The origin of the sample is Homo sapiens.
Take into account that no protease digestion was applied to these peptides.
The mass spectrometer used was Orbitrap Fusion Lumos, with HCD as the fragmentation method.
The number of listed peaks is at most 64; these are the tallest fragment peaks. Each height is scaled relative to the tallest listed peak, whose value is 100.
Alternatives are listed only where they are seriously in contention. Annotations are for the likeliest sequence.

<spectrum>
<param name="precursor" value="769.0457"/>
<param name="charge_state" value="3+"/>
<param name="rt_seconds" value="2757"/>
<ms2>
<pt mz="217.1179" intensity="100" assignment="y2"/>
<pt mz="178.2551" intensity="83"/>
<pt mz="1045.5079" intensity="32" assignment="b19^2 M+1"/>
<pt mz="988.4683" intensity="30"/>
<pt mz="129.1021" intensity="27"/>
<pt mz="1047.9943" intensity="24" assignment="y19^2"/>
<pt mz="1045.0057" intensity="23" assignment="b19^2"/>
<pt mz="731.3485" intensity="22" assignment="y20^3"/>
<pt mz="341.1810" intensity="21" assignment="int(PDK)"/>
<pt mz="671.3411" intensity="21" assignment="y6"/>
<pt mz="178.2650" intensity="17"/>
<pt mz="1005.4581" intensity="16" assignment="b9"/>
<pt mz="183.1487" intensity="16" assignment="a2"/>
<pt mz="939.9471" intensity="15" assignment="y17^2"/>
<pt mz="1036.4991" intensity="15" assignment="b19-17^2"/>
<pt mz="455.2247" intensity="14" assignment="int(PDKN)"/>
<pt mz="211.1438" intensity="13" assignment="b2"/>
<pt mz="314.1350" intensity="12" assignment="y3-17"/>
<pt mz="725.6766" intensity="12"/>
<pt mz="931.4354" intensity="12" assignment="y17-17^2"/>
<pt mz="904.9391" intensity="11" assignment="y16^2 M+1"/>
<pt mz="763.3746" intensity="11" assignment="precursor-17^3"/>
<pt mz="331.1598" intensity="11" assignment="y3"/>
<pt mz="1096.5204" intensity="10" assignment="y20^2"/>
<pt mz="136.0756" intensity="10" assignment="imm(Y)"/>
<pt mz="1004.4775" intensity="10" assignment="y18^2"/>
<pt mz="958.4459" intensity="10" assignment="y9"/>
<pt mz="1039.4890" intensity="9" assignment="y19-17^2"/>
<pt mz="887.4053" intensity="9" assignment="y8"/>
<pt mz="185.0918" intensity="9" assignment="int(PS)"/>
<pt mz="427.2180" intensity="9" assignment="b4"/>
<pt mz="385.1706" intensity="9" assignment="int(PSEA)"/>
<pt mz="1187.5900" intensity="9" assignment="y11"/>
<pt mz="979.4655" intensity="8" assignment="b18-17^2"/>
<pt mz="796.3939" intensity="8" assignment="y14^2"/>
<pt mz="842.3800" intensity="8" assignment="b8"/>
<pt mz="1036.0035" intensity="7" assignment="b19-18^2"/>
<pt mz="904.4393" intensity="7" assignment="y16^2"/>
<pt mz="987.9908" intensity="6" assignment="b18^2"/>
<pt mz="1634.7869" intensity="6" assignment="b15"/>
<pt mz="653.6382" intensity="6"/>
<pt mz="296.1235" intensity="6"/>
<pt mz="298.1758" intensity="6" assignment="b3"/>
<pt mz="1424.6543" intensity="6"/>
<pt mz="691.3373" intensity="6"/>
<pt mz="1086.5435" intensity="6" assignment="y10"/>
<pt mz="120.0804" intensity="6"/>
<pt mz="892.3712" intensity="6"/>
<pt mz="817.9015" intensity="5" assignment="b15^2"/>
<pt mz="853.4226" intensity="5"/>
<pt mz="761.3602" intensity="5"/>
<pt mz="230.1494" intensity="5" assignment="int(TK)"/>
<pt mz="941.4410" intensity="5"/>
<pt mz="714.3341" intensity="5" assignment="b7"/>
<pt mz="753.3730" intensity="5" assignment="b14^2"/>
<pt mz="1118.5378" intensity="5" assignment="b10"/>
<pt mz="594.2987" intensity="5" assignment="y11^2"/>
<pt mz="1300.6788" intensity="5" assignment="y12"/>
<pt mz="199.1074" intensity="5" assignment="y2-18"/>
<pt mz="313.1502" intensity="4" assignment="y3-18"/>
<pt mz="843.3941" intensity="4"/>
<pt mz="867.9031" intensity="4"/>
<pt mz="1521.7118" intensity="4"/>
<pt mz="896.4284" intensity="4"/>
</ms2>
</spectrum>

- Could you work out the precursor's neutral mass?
  Result 2304.115 Da; calc: (m/z − 1.00728) × 3.

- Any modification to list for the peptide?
  Modifications to report: none.

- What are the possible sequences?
  LPSEASEQYLTKASEPDKNPT, 0.99